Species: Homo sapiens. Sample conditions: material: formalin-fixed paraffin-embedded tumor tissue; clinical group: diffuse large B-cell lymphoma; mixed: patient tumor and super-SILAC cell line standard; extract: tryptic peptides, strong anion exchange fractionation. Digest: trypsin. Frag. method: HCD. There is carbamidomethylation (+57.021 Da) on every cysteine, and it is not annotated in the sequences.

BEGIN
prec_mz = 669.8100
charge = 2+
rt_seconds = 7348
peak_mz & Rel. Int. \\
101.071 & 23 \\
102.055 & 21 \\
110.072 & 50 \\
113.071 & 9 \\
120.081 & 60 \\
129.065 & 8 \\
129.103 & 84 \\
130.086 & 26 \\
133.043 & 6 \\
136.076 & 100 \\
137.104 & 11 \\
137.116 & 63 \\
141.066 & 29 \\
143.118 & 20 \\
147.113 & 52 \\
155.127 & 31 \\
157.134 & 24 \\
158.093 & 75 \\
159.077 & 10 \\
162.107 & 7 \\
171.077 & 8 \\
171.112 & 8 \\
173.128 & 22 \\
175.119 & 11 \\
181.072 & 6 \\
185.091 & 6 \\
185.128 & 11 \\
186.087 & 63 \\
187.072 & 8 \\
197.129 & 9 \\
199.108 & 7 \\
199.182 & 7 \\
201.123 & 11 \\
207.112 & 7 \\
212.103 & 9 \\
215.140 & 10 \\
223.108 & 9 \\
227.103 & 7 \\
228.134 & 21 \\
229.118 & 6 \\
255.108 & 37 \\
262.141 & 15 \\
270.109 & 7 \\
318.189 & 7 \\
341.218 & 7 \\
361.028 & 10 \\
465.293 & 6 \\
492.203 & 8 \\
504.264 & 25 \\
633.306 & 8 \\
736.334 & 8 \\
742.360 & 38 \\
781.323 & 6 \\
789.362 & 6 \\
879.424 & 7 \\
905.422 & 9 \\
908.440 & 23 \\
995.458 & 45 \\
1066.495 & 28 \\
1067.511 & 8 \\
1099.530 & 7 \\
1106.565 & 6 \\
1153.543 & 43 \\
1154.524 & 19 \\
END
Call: NASASFQELEDK (99%)
Elemental formula: C56H87N15O23 | Protein match: DnaJ homolog subfamily C member 2 (DNAJC2, Q99543) | Protein positions: 45-56 | Organism: Homo sapiens | Precursor neutral mass: 1337.605 Da | Residues whose order the peaks leave open: N1-A2, F6-Q7, L9-E10
Fragment assignments:
- imm. Q, 101.071
- imm. E, 102.055
- imm. F, 120.081
- y(1)-H2O, 129.103
- y(1)-NH3, 130.086
- y(1), 147.113
- a(2), 158.093
- b(2), 186.087
- b(3)-H2O, 255.108
- y(2), 262.141
- y(4), 504.264
- y(5), 633.306
- y(7), 908.440
- y(8), 995.458
- y(9), 1066.495
- y(10), 1153.543